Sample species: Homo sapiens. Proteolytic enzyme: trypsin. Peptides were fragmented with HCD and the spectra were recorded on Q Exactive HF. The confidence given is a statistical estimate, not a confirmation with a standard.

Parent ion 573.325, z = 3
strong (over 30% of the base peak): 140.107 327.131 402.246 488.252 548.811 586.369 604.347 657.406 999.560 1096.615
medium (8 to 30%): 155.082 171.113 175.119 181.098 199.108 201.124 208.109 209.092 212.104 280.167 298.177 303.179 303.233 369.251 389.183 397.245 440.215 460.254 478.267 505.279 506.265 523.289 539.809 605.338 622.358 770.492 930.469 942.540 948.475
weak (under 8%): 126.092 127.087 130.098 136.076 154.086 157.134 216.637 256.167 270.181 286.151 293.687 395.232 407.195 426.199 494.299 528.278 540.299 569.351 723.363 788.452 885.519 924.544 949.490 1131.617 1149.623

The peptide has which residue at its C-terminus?
Arginine, symbol R.

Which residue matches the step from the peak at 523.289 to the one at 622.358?
Taking the difference yields 99.069, in agreement with valine (V), residue mass 99.068.

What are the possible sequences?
{"QPPTVVPGGDLAK[Propionyl]VQR": 0.90}

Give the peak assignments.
{"y1": 175.119, "y2": 303.179, "y3": 402.246, "y4": 586.369, "y4²⁺": 293.687, "y5": 657.406, "y6": 770.492, "y7": 885.519, "y8": 942.540, "y9": 999.560, "y10": 1096.615, "y10²⁺": 548.811, "b5": 523.289, "b6": 622.358, "b10": 948.475, "y2-NH3": 286.151, "y10-H2O²⁺": 539.809, "y10-NH3²⁺": 540.299, "b2-H2O": 208.109, "b2-NH3": 209.092, "b4-NH3": 407.195, "b5-H2O": 505.279, "b5-NH3": 506.265, "b6-H2O": 604.347, "b10-H2O": 930.469, "int PG-CO": 127.087, "int PG": 155.082, "int PT-CO": 171.113, "int PT-H2O": 181.098, "int PT": 199.108, "int TV": 201.124, "int PGG": 212.104, "int AK[Propionyl]": 256.167, "int PTV-H2O": 280.167, "int PTV": 298.177, "int PGGD": 327.131, "int LAK[Propionyl]": 369.251, "int PPTV": 395.232, "int PTVV": 397.245, "int PGGDL": 440.215, "int PPTVV": 494.299}

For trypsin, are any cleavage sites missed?
Missed cleavages: none.

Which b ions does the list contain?
b5, b6 and b10.

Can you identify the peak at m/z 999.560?
The peak at m/z 999.560 comes from y9, that is, the last 9 residues (GGDLAKVQR), charge 1+.

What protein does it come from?
Tubulin alpha-1A chain (TUBA1A, Q71U36), residues 358 to 373 (not unique: other genes encoding it, 6).